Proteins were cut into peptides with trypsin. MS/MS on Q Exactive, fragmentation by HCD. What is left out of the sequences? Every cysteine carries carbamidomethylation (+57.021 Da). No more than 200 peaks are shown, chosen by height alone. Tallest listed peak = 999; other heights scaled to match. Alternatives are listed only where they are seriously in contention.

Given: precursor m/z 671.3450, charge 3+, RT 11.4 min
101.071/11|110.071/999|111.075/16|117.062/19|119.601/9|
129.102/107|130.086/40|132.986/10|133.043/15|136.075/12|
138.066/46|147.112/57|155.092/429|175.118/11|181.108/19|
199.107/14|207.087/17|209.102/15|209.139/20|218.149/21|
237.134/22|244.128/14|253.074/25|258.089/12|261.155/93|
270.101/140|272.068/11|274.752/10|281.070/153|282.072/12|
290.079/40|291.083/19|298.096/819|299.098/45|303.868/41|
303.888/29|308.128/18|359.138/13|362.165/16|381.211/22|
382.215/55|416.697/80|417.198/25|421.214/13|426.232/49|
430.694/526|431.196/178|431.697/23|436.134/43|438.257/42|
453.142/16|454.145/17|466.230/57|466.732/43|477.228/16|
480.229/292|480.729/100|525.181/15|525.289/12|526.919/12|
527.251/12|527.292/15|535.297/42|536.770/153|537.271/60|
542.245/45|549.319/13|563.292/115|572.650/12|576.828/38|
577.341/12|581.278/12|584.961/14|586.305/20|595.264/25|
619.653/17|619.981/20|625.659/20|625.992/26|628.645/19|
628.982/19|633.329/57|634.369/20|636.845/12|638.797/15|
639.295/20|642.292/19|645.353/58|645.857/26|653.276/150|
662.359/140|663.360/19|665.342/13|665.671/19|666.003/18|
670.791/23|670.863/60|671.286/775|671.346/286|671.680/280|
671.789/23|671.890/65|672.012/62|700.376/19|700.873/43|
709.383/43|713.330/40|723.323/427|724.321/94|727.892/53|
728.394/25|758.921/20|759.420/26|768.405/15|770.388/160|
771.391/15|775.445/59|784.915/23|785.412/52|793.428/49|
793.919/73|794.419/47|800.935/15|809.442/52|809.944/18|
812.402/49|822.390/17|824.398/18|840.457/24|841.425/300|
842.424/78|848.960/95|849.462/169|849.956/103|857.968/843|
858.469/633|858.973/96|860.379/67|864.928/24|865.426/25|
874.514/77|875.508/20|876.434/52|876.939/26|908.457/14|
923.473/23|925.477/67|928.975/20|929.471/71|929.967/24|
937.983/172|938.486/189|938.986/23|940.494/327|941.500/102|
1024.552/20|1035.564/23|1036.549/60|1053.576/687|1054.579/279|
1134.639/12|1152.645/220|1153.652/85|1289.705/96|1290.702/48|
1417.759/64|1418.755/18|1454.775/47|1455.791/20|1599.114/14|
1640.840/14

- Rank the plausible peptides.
  HCPTVQHVLVAHRTDNK
Conf.: 0.99
Other contenders: none found

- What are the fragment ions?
  101.071 [immonium Q], 110.071 [immonium H], 111.075 [immonium H isotope], 129.102 [y1-H2O], 130.086 [y1-NH3], 133.043 [immonium C(cam)], 147.112 [y1], 181.108 [internal AH-CO], 199.107 [internal PT], 209.102 [internal AH], 209.139 [internal HV-CO], 237.134 [internal HV], 244.128 [y2-NH3], 258.089 [internal CP], 261.155 [y2], 270.101 [a2], 298.096 [b2], 299.098 [b2 isotope], 359.138 [internal CPT], 362.165 [b6^2+], 421.214 [y7^2+], 426.232 [internal PTVQ], 430.694 [b7^2+], 431.196 [b7^2+ isotope], 431.697 [b7^2+ 2nd isotope], 477.228 [y4], 480.229 [b8^2+], 480.729 [b8^2+ isotope], 527.292 [y9^2+], 536.770 [b9^2+], 537.271 [b9^2+ isotope], 563.292 [internal PTVQH], 576.828 [y10^2+], 586.305 [b10^2+], 595.264 [b5], 625.659 [y16^3+], 625.992 [y16^3+ isotope], 633.329 [y5], 636.845 [y11-NH3^2+], 645.353 [y11^2+], 645.857 [y11^2+ isotope], 662.359 [internal PTVQHV], 663.360 [internal PTVQHV isotope], 665.342 [precursor-H2O^3+], 665.671 [precursor-NH3^3+], 666.003 [precursor-NH3^3+ isotope], 671.346 [precursor^3+], 671.680 [precursor^3+ isotope], 672.012 [precursor^3+ 2nd isotope], 700.376 [y12-H2O^2+], 700.873 [y12-NH3^2+], 709.383 [y12^2+], 723.323 [b6], 724.321 [b6 isotope], 758.921 [y13^2+], 759.420 [y13^2+ isotope], 768.405 [b13^2+], 770.388 [y6], 771.391 [y6 isotope], 800.935 [y14-NH3^2+], 809.442 [y14^2+], 809.944 [y14^2+ isotope], 824.398 [y7-NH3], 841.425 [y7], 842.424 [y7 isotope], 848.960 [y15-H2O^2+], 849.462 [y15-NH3^2+], 849.956 [y15-NH3^2+ isotope], 857.968 [y15^2+], 858.469 [y15^2+ isotope], 858.973 [y15^2+ 2nd isotope], 860.379 [b7], 876.434 [b15^2+], 876.939 [b15^2+ isotope], 923.473 [y8-NH3], 928.975 [y16-H2O^2+], 929.471 [y16-NH3^2+], 929.967 [y16-NH3^2+ isotope], 937.983 [y16^2+], 938.486 [y16^2+ isotope], 938.986 [y16^2+ 2nd isotope], 940.494 [y8], 941.500 [y8 isotope], 1035.564 [y9-H2O], 1036.549 [y9-NH3], 1053.576 [y9], 1054.579 [y9 isotope], 1134.639 [y10-H2O], 1152.645 [y10], 1153.652 [y10 isotope], 1289.705 [y11], 1290.702 [y11 isotope], 1417.759 [y12], 1418.755 [y12 isotope]